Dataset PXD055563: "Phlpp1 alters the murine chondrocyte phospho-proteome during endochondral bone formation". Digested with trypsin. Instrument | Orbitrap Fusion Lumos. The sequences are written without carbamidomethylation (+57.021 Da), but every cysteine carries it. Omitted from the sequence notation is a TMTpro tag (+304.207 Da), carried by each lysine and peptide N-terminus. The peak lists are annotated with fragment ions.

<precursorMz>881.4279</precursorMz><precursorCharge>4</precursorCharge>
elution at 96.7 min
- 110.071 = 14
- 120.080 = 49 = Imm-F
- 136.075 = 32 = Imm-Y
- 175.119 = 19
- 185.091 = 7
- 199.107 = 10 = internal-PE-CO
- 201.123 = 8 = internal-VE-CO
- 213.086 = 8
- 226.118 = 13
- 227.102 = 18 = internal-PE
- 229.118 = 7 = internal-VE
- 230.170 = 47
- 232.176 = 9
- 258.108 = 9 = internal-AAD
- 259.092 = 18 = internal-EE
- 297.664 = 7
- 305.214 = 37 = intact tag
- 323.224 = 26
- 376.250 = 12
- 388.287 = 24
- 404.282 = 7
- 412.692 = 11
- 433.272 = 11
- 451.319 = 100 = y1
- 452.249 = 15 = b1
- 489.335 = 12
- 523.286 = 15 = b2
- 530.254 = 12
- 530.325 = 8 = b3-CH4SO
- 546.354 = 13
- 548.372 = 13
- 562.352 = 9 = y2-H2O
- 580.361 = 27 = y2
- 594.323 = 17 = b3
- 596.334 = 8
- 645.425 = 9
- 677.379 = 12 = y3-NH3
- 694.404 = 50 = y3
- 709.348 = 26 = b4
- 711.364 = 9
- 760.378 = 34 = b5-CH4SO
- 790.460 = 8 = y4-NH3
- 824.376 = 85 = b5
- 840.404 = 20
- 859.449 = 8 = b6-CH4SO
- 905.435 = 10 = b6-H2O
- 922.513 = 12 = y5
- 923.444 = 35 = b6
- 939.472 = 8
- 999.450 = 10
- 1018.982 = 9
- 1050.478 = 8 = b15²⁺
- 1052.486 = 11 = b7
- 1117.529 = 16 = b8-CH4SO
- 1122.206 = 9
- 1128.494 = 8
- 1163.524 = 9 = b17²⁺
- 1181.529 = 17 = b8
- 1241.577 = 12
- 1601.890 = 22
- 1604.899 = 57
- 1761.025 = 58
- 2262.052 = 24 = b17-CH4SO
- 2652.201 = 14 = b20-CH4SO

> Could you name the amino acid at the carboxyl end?
K (lysine).

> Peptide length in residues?
It has 24 residues.

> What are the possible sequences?
M[Oxidation]AADDVEEYMIERPEPEFQDLNEK 99%

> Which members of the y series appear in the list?
y1, y2, y3 and y5.

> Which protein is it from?
Programmed cell death protein 10 (Pdcd10, Q8VE70), residues 83 to 106.

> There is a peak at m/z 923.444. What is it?
The ion b6 gives the peak at m/z 923.444; it corresponds to the first 6 residues (MAADDV), charge 1+.

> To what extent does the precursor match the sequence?
The m/z should be 881.4280 in theory, so the error is -0.1 ppm.